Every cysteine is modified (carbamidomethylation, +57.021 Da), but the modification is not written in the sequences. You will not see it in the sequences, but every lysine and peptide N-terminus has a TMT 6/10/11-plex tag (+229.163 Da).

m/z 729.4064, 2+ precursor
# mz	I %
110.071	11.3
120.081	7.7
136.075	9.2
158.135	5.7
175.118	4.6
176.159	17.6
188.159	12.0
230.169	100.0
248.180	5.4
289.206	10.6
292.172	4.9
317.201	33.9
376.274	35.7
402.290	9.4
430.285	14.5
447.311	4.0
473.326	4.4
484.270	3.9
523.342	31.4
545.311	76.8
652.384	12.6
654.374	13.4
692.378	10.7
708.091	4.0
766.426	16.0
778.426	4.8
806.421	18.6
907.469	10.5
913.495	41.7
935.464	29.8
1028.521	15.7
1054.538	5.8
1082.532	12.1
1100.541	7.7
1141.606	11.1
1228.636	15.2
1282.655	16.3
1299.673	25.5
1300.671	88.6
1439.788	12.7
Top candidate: SLDFNEFK
Reliability: 99%
Calculated mass: 1456.7968 Da | Precursor error: +1.0 ppm | Protein match: EF-hand domain-containing protein (NEMVEDRAFT_v1g193385, A7STK4) | Order not shown by the fragments: none
Marked peaks:
cleaved tag: 230.169
b3: 545.311
y5: 913.495
y1: 376.274
b1: 317.201
y2: 523.342
b6: 935.464
b5: 806.421
y4: 766.426
y6: 1028.521
b2: 430.285
y3: 652.384
b7: 1082.532
y7: 1141.606
b4: 692.378
a1: 289.206
a6: 907.469
a2: 402.290
Imm-F: 120.081
a7: 1054.538
a5: 778.426

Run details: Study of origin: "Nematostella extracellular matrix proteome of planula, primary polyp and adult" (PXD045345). In terms of species, the sample is from Nematostella vectensis. Conditions of this sample: material: decellularized mesoglea (extracellular matrix). Proteolytic enzyme: trypsin. Measured on Q Exactive.